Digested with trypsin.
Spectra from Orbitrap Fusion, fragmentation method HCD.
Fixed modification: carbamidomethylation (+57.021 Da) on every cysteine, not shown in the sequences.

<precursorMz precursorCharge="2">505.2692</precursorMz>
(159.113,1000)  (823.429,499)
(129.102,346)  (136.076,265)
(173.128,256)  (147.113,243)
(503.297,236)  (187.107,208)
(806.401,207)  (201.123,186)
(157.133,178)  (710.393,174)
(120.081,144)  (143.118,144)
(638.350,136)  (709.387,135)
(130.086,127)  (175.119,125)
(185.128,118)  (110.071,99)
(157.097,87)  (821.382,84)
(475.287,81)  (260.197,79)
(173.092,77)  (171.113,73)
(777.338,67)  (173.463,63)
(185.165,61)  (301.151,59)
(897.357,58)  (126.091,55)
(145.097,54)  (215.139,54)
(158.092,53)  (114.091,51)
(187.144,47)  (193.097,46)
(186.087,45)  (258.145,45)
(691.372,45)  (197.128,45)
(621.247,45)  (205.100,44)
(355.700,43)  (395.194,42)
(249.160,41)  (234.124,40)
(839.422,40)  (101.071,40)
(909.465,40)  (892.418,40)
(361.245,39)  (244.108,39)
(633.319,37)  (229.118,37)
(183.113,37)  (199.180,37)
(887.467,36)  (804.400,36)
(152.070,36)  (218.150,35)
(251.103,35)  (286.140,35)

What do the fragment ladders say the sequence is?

The precursor's neutral mass is 1008.524 Da, given m/z 505.2692 and charge 2+.

y series read C-terminus first; origin at water plus a proton (19.018):
y1 147.113: +128.095 = K
y2 260.197: +113.084 = L/I
y3 361.245: +101.048 = T
y4 475.287: +114.042 = N
y5 638.350: +163.063 = Y
y6 709.387: +71.037 = A
y7 823.429: +114.042 = N
MH+ minus the last y ion: 186.10 = a gap that may be S + V (this step gives no order)

b series, N-terminal residue first, counted from a proton (1.007):
b2 187.107: +186.100 = a gap that may be S + V (this step gives no order)
b3 301.151: +114.044 = N

Together the steps give [gap 186.100]NAYNTLK, with each open stretch written as its mass. L stands for leucine or isoleucine, which have the same mass.

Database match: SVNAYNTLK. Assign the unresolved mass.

186.100: SV, 186.100 by calculation
Whole peptide: calculated 1008.524 Da, measured 1008.524.

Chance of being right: 0.99
Peak annotations: y1-H2O 129.102 | y1-NH3 130.086 | immonium Y 136.076 | y1 147.113 | internal NA-CO 158.092 | a2 159.113 | internal NA 186.087 | b2 187.107 | internal TL-CO 187.144 | internal TL-H2O 197.128 | internal TL 215.139 | y2 260.197 | b3 301.151 | y3 361.245 | y4 475.287 | y5 638.350 | y6-H2O 691.372 | y6 709.387 | y7-NH3 806.401 | y7 823.429